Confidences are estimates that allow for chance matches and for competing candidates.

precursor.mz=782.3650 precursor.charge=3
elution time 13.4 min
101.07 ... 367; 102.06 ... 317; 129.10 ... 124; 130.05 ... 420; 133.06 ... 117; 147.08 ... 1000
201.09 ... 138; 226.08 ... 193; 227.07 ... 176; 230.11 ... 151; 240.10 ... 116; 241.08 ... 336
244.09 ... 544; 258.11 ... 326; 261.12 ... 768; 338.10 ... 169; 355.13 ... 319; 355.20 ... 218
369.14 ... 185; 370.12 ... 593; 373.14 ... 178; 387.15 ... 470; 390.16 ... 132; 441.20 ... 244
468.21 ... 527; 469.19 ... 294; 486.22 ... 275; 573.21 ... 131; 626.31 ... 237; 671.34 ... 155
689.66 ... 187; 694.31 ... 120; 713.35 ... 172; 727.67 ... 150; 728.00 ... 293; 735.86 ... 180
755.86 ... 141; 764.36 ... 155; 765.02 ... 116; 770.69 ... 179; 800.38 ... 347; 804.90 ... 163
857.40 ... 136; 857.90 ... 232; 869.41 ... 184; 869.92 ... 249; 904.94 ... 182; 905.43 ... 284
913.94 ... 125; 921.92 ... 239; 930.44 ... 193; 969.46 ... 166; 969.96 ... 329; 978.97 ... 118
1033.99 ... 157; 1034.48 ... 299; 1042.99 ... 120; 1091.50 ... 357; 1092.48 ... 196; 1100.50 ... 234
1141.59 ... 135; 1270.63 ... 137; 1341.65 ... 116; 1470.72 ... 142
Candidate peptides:
#1 QEEVPEKAAESSKNVEAEENQ | 0.90
Modified residues: none; Monoisotopic mass: 2344.0666 Da; Explained intensity: 72%; Bond coverage: 8 of 20; From protein: Probable transcription termination protein NusA (nusA, Q6LXI5); Species: Methanococcus maripaludis; Neutral mass: 2344.073 Da; Residues whose order the peaks leave open: Q1-E2, P5-N14, V15-A17
Annotation:
- 101.07: a1
- 102.06: immonium E
- 130.05: y1-NH3
- 147.08: y1
- 201.09: int(AE)
- 230.11: a2
- 240.10: b2-H2O
- 241.08: b2-NH3
- 244.09: y2-NH3
- 258.11: b2
- 261.12: y2
- 355.20: int(PEK)
- 369.14: b3-H2O
- 370.12: b3-NH3
- 373.14: y3-NH3
- 387.15: b3
- 390.16: y3
- 468.21: b4-H2O
- 469.19: b4-NH3
- 486.22: b4
- 573.21: y5-NH3
- 626.31: int(PEKAAE)
- 694.31: b6-H2O
- 755.86: b14-NH3++
- 764.36: b14++
- 804.90: b15-H2O++
- 869.41: b16-H2O++
- 869.92: b16-NH3++
- 904.94: b17-H2O++
- 905.43: b17-NH3++
- 913.94: b17++
- 921.92: y17-NH3++
- 930.44: y17++
- 969.46: b18-H2O++
- 969.96: b18-NH3++
- 1033.99: b19-H2O++
- 1034.48: b19-NH3++
- 1042.99: b19++
- 1091.50: b20-NH3++
- 1100.50: y20-NH3++

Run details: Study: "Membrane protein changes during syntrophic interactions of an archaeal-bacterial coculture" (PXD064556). The study's record names Nitratidesulfovibrio vulgaris str. Hildenborough and Methanococcus maripaludis S2. The sample: treatment: monoculture; material: whole cells; medium: CCMA medium, anaerobic, 37 °C; time: stationary phase. For digestion, trypsin was used. Which instrument and fragmentation? Orbitrap Exploris 480 and HCD.